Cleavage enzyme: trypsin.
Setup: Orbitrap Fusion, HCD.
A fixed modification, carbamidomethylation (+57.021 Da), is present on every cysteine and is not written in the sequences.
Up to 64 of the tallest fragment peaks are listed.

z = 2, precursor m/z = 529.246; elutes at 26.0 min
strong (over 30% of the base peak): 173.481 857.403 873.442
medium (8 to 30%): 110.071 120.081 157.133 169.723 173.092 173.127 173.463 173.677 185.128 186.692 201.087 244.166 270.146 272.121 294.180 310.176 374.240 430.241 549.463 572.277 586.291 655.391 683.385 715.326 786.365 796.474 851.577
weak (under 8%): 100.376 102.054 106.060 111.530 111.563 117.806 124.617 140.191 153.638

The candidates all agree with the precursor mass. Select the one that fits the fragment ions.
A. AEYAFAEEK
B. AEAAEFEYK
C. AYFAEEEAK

It is B, AEAAEFEYK.

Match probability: 99%
Labelled peaks: 102.054 E immonium; 120.081 F immonium; 173.092 a2; 201.087 b2; 272.121 b3; 310.176 y2; 586.291 y4; 715.326 y5; 786.365 y6; 857.403 y7